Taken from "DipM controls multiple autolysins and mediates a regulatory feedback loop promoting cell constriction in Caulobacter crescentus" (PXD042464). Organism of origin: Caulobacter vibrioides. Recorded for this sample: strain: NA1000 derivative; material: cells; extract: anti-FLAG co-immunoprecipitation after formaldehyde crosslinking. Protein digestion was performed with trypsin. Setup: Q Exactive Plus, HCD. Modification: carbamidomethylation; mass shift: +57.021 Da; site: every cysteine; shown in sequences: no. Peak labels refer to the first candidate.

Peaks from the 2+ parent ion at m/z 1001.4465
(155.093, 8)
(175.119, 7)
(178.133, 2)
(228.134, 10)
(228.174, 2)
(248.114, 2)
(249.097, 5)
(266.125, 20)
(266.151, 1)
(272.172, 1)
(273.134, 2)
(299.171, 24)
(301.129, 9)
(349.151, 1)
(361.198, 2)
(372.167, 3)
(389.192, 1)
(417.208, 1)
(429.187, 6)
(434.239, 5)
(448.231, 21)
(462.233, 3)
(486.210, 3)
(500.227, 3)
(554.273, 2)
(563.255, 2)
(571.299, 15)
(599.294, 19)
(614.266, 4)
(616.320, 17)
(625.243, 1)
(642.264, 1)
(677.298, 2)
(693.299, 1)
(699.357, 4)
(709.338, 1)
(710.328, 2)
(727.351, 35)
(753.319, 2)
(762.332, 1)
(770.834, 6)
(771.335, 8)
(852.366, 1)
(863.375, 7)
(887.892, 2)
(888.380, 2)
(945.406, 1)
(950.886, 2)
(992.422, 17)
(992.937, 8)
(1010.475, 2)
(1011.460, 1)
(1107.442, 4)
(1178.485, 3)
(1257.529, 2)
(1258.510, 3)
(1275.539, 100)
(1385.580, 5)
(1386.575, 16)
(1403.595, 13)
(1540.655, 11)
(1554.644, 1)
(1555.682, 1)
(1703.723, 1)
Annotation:
- y10, 1275.54
- b6, 727.35
- b3, 299.17
- y3, 448.23
- int. HQ, 266.13
- b5, 599.29
- y7, 992.42
- y11-17, 1386.58
- a5, 571.30
- y11, 1403.60
- y12, 1540.66
- b2, 228.13
- int. YH, 301.13
- y12^2+i, 771.34
- prec-17^2, 992.94
- y1, 175.12
- y6, 863.38
- y12^2, 770.83
- int. YHQ, 429.19
- a4, 434.24
- y11-18, 1385.58
- a6, 699.36
- y8, 1107.44
- y10-17, 1258.51
- b4, 462.23
- int. NAYH, 486.21
- int. AYHQ, 500.23
- y9, 1178.49
- int. AYH, 372.17
- y14^2, 887.89
- y5, 677.30
- b6-17, 710.33
- y2, 361.20
- b9, 1010.48
- y4, 563.26
- y10-18, 1257.53
- int. YH-28, 273.13
- b6-18, 709.34
- y13^2, 852.37
- b13, 1554.64
- y11-18^2, 693.30
- y13, 1703.72
- int. NAY, 349.15
Call: INAYHQPADEWNDSWR, probability 99%
Modified residues: none
Elemental formula: C89H120N26O28
Theoretical neutral mass: 2000.8765 Da
Explained intensity: 87%
Bond coverage: 14 of 15
From protein: M28-family zinc peptidase (CCNA_03205, A0A0H3CE84)
Organism: Caulobacter vibrioides
Precursor neutral mass: 2000.878 Da
Residues the ladder does not order: I1-N2